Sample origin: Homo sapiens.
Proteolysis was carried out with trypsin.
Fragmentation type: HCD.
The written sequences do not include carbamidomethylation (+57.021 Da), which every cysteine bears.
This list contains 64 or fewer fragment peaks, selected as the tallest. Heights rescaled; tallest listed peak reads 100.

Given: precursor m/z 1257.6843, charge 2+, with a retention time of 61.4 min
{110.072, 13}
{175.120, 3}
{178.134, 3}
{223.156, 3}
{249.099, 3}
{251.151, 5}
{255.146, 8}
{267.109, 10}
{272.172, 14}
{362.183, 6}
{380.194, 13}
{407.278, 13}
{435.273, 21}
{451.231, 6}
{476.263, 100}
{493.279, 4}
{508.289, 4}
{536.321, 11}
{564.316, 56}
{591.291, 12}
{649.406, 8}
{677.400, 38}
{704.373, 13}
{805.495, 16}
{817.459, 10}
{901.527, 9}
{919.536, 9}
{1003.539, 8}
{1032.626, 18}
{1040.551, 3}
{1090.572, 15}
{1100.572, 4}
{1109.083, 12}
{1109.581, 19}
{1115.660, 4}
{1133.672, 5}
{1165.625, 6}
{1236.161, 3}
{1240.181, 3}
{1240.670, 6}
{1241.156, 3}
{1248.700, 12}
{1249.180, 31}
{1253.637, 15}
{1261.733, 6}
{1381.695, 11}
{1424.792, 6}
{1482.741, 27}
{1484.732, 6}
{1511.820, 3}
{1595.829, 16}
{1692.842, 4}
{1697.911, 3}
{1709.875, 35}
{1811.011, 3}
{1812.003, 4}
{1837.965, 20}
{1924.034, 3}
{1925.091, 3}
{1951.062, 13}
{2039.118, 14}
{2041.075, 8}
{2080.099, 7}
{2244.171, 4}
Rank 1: LALHELKNLTQYSWLLDGFPR
Conf.: 99%
Mods: none; Monoisotopic mass: 2513.3431 Da; Explained intensity: 92%; Cleavages seen: 18 of 20; Source protein: GTP:AMP phosphotransferase AK3, mitochondrial (AK3, Q9UIJ7); Location: 74-94; Protein's organism: Homo sapiens; Neutral mass: 2513.354 Da
Explained peaks:
  110.072 immonium H
  175.120 y1+
  223.156 int. LH-CO
  249.099 int. HE-H2O
  251.151 int. LH
  255.146 y2-NH3+
  267.109 int. HE
  272.172 y2+
  362.183 int. LHE-H2O
  380.194 int. LHE
  407.278 a4+
  435.273 b4+
  451.231 int. ALHE
  476.263 y4+
  493.279 int. LHEL
  508.289 int. HELK
  536.321 a5+
  564.316 b5+
  591.291 y5+
  649.406 a6+
  677.400 b6+
  704.373 y6+
  805.495 b7+
  817.459 y7+
  901.527 b8-H2O+
  919.536 b8+
  1003.539 y8+
  1032.626 b9+
  1040.551 y17++
  1090.572 y9+
  1100.572 y18-NH3++
  1109.083 y18++
  1109.581 y18++ isotope
  1115.660 b10-H2O+
  1133.672 b10+
  1165.625 y19++
  1249.180 prec-NH3++
  1253.637 y10+
  1261.733 b11+
  1381.695 y11+
  1424.792 b12+
  1482.741 y12+
  1511.820 b13+
  1595.829 y13+
  1692.842 y14-NH3+
  1697.911 b14+
  1709.875 y14+
  1837.965 y15+
  1951.062 y16+
  2039.118 b17+
  2080.099 y17+